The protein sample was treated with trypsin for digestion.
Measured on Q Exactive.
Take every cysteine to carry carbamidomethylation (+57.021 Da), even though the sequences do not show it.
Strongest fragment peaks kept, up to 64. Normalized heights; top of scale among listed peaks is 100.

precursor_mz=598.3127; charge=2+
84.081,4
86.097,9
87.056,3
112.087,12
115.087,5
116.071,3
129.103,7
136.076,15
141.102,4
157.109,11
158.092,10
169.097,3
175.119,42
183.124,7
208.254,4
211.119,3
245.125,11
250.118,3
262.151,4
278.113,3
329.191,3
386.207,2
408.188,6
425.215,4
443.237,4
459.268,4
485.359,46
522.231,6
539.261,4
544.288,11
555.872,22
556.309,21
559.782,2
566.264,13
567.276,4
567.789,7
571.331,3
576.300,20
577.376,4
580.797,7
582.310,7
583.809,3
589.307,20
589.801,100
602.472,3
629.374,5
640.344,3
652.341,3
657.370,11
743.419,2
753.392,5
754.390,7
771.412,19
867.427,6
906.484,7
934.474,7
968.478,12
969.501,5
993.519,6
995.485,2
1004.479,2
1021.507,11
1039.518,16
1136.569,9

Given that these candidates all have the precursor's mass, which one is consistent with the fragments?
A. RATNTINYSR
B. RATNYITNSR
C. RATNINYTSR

RATNTINYSR, labeled A. The b and y ions that match come to 17 for A, 10 for B and 11 for C.

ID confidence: secure
Fragment ions:
589.801,prec-NH3^2
175.119,y1
589.307,prec-H2O^2
771.412,b7
1039.518,y9
136.076,Y immonium
968.478,y8
112.087,R-NH3 immonium
544.288,b5
657.370,b6
245.125,y2-NH3
1021.507,b9
157.109,y1-H2O
158.092,y1-NH3
86.097,L/I immonium
906.484,a8
754.390,b7-NH3
934.474,b8
993.519,a9
867.427,y7
408.188,y3-NH3
522.231,y4-NH3
753.392,y6
629.374,a6
425.215,y3
443.237,b4
539.261,y4
262.151,y2
329.191,b3
87.056,N immonium
652.341,y5
250.118,int NY-CO
640.344,b6-NH3
278.113,int NY
211.119,b2-NH3
1004.479,b9-NH3
743.419,a7
386.207,b7^2